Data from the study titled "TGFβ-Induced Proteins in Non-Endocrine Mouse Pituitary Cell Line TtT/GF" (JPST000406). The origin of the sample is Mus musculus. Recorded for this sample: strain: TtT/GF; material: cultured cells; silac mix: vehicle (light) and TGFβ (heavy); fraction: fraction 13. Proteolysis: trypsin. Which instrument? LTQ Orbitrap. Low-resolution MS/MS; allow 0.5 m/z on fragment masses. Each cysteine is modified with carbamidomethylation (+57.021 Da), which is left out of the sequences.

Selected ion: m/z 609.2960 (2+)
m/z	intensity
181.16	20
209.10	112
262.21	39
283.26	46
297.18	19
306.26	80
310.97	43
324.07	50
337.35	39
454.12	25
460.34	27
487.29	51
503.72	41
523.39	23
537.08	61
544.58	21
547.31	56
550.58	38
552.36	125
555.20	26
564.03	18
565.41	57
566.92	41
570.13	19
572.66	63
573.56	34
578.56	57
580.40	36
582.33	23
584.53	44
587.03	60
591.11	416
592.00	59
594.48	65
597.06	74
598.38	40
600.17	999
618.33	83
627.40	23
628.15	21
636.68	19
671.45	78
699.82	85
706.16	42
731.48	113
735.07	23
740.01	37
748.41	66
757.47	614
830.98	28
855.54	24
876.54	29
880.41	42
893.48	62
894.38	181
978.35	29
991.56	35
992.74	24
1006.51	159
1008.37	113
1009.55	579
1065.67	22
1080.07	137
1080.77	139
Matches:
1. HADYIASYGSK(+6.02) | 99%
Formula: C48[13C]6H78N14O18
Error: -3.7 ppm
Explained intensity: 30%
Backbone bonds with an ion: 10 of 10
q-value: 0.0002
Protein: Geranylgeranyl transferase type-2 subunit beta (Rabggtb, P53612)
Position in protein: 31-41
Observed mass: 1216.577 Da
Order taken from the database: none
Annotation: 297.18 is y3, 460.34 is y4, 547.31 is y5, 618.33 is y6, 731.48 is y7, 894.38 is y8, 1009.55 is y9, 1080.77 is y10, 209.10 is b2, 324.07 is b3, 487.29 is b4, 671.45 is b6, 978.35 is b9, 1065.67 is b10, 876.54 is y8-H2O, 991.56 is y9-H2O, 306.26 is b3-H2O, 582.33 is b5-H2O, 181.16 is a2, 992.74 is y9-H2O+i